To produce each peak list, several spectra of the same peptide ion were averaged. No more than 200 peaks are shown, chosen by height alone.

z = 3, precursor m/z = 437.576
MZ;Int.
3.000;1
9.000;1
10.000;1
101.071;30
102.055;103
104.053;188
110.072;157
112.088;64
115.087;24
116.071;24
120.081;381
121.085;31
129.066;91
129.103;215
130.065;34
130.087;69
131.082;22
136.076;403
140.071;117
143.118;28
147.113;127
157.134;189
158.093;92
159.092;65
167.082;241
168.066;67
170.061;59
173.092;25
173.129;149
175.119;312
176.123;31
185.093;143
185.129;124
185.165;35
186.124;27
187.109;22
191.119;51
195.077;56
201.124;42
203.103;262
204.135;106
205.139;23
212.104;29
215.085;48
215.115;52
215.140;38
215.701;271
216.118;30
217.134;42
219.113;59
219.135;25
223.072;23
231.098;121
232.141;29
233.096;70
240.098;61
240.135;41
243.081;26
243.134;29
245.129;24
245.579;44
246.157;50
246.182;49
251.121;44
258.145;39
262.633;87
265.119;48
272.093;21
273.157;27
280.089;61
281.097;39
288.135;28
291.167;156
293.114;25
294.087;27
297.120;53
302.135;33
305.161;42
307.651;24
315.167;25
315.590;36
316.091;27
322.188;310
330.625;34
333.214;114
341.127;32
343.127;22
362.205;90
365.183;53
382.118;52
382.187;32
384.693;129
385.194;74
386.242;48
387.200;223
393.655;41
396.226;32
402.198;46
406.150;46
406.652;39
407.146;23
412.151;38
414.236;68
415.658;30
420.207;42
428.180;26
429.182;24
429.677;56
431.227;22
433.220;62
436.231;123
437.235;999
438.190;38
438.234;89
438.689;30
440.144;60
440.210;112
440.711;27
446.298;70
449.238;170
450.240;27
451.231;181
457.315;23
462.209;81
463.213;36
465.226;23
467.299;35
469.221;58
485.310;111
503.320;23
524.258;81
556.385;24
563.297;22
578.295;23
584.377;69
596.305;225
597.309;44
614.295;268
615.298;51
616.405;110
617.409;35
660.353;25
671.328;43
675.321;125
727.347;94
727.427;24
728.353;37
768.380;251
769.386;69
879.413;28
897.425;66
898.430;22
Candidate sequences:
1. VKGTVVMFSASGK, almost certain
Mods: none
Formula: C58H99N15O17S
Theoretical neutral mass: 1309.7064 Da
Backbone bonds with an ion: 9 of 12
Fragment ions: 120.081 [Imm-F], 596.305 [y6], 129.103 [y1-18], 104.053 [Imm-M], 449.238 [y5], 291.167 [y3], 147.113 [y1], 485.310 [b5], 204.135 [y2], 727.347 [y7], 362.205 [y4], 130.087 [y1-17], 584.377 [b6], 386.242 [b4], 597.309 [y6 isotope], 728.353 [y7 isotope], 467.299 [b5-18], 121.085 [Imm-F isotope], 450.240 [y5 isotope], 186.124 [y2-18], 273.157 [y3-18], 173.092 [y4-17^2+], 556.385 [a6], 205.139 [y2 isotope], 578.295 [y6-18], 457.315 [a5], 431.227 [y5-18], 187.109 [y2-17]

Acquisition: The sample comes from Escherichia coli. Which fragmentation method? HCD.